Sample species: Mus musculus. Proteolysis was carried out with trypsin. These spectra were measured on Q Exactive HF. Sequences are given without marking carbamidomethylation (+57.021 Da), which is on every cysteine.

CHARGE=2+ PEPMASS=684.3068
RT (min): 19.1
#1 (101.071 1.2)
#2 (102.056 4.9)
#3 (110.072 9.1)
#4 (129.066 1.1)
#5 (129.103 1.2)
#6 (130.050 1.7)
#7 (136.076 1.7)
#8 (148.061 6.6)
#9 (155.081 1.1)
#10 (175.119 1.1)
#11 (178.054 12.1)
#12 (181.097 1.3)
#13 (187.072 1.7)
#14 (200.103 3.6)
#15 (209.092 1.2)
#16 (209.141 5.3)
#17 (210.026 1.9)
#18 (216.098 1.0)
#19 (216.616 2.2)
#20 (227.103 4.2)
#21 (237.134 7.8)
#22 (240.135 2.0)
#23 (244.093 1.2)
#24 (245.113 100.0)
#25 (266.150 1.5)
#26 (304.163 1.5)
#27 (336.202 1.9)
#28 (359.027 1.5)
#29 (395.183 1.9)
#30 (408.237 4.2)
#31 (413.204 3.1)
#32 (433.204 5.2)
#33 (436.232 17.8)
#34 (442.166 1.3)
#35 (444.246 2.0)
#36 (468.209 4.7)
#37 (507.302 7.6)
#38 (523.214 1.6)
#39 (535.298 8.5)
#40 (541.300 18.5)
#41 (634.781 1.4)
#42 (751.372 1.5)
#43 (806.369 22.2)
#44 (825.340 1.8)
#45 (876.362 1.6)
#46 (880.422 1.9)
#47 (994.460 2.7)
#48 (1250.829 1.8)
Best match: AQVHVSEEGGEPE
Probability correct: 0.99
Competing matches: none found
Chemical formula: C56H86N16O24 | Calculated mass: 1366.6001 Da | Cleavages seen: 8 of 12 | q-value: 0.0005 | Precursor neutral mass: 1366.599 Da
Fragment assignments: y1 148.06; y2 245.11; b2 200.10; b4 436.23; b5 535.30; b7 751.37; b8 880.42; b10 994.46; y1-H2O 130.05; y2-H2O 227.10; a4 408.24; a5 507.30; int EG 187.07; int VH-CO 209.14; int VH 237.13; int EGG 244.09; int VHV 336.20; immonium Q 101.07; immonium E 102.06; immonium H 110.07